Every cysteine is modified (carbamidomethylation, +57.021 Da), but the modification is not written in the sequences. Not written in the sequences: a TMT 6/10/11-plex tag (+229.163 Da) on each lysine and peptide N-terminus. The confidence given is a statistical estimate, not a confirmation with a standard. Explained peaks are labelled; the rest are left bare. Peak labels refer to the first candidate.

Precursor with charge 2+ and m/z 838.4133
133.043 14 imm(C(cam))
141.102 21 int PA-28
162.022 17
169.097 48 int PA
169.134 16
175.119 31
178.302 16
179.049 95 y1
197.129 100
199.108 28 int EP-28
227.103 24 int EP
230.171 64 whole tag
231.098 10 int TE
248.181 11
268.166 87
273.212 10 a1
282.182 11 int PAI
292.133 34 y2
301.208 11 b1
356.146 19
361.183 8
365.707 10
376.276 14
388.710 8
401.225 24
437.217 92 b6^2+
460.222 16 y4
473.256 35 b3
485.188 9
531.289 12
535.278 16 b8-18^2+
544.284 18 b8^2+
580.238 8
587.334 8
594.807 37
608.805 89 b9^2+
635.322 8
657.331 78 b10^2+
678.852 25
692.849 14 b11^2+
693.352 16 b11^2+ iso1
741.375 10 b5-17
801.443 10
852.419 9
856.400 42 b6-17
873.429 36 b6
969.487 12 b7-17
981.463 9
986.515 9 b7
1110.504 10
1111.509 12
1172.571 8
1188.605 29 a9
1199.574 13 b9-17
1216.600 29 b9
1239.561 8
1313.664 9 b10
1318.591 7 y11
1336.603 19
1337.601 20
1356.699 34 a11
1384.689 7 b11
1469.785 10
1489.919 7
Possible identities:
  AGDREDITEPAIC - 0.99
Elemental formula: C66[13C]4H115N18[15N]O26S
Calculated monoisotopic mass: 1674.8086 Da
Precursor error: +2.1 ppm
Matched intensity: 63%
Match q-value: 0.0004
Source protein: Catenin beta-1 (Ctnnb1, Q02248)
Position in protein: 454-466
Termini: one end was not made by the enzyme

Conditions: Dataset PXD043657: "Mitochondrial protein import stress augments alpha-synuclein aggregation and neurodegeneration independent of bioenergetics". The biological material was derived from Mus musculus. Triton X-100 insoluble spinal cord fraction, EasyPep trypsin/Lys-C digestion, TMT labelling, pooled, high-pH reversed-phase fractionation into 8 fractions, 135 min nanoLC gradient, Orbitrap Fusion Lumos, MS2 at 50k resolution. Experimental condition: material: spinal cord, Triton X-100 insoluble fraction; extract: 0.5% Triton X-100 insoluble fraction. Digestion protease: trypsin. Acquisition instrument: Orbitrap Fusion Lumos.